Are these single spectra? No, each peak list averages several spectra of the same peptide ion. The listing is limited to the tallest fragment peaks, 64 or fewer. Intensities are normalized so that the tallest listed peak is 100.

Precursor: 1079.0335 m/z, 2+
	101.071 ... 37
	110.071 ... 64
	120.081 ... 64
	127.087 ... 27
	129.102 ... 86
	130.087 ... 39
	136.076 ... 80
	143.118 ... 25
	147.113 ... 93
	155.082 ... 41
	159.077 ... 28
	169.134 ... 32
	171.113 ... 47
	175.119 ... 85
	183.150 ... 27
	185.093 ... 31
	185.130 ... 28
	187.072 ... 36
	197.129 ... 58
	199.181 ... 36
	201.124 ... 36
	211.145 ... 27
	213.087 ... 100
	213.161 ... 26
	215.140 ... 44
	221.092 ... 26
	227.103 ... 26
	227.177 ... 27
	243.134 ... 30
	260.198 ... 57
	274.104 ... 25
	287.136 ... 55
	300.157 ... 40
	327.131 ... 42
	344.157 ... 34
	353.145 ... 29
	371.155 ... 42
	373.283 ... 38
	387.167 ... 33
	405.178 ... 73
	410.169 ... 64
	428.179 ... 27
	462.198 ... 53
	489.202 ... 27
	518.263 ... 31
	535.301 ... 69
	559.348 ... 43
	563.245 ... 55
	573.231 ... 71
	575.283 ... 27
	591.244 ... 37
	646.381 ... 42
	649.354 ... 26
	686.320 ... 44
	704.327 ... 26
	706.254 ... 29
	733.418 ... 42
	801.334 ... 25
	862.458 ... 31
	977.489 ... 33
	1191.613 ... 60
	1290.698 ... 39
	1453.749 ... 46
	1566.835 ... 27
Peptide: TGPDGYLYVLTDESSGELLK [0.99]
Calculated mass: 2156.0525 Da; From protein: Aldose sugar dehydrogenase YliI (yliI, P75804); Location: 347-366; Taxon: Escherichia coli; Residues whose order the peaks leave open: T1-G2, P3-D4, L10-T11, G16-E17
Peak identities: {"147.113": "y1", "129.102": "y1-H2O", "136.076": "immonium Y", "573.231": "b6-H2O", "410.169": "b5-H2O", "1191.613": "y11", "260.198": "y2", "563.245": "a6", "1453.749": "y13", "686.320": "b7-H2O", "559.348": "y5", "646.381": "y6", "327.131": "int. GPDG", "733.418": "y7", "371.155": "b4", "300.157": "int. GEL", "130.087": "y1-NH3", "1290.698": "y12", "373.283": "y3", "591.244": "b6", "977.489": "y9", "862.458": "y8", "353.145": "b4-H2O", "159.077": "b2", "428.179": "b5", "1566.835": "y14", "704.327": "b7", "274.104": "int. SGE"}

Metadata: The sample was prepared from Escherichia coli. Fragmentation was done with HCD.